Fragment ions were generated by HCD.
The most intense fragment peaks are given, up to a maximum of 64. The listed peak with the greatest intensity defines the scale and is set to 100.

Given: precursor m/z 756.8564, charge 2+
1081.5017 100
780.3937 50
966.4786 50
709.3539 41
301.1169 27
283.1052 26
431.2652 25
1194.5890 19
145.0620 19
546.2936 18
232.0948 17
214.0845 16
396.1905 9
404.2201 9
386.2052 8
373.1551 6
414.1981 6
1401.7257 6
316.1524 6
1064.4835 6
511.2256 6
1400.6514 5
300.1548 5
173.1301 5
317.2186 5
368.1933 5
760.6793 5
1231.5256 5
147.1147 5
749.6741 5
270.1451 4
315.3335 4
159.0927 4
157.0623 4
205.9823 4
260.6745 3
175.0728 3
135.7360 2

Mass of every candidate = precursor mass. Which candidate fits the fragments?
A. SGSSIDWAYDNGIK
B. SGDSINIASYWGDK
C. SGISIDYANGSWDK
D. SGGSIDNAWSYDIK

SGSSIDWAYDNGIK (A).

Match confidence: near certain, 99%
Peak assignments:
- 145.06: b(2)+
- 147.11: y(1)+
- 157.06: internal SS-H2O
- 159.09: Imm-W
- 175.07: internal SS
- 214.08: b(3)-H2O+
- 232.09: b(3)+
- 301.12: b(4)-H2O+
- 316.15: internal SID
- 317.22: y(3)+
- 373.16: internal DWA
- 414.20: b(5)-H2O+
- 431.27: y(4)+
- 546.29: y(5)+
- 709.35: y(6)+
- 780.39: y(7)+
- 966.48: y(8)+
- 1064.48: y(9)-NH3+
- 1081.50: y(9)+
- 1194.59: y(10)+